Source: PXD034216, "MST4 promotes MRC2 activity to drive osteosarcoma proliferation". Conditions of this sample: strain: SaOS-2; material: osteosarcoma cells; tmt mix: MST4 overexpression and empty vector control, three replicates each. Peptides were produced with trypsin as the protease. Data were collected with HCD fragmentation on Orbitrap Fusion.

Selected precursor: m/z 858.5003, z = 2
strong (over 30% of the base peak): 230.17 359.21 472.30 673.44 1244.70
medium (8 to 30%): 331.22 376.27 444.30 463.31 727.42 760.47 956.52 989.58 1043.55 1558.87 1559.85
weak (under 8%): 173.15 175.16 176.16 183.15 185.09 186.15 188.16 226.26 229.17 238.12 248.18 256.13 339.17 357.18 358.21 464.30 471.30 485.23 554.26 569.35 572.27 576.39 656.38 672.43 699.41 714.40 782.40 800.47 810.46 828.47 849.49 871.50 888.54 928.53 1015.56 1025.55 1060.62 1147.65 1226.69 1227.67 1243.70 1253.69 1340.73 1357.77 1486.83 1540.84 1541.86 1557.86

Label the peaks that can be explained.
y1 376.27, y2 463.31, y3 576.39, y4 673.44, y5 760.47, y6 888.54, y7 989.58, y8 1060.62, y9 1147.65, y10 1244.70, y11 1357.77, b1 359.21, b2 472.30, b3 569.35, b4 656.38, b5 727.42, b6 828.47, b7 956.52, b8 1043.55, b10 1253.69, b11 1340.73, y6-NH3 871.50, y10-H2O 1226.69, y10-NH3 1227.67, b6-H2O 810.46, b8-H2O 1025.55, a1 331.22, a2 444.30, a6 800.47, a7 928.53, a8 1015.56, prec-H2O^2 849.49, internal PS 185.09, internal PSA-H2O 238.12, internal PSA 256.13, internal PSAT 357.18, internal PSATQ 485.23, internal PSATQS 572.27, whole tag 230.17

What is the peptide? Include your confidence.
(+229.16)-EIPSATQSPISK(+229.16) (confident)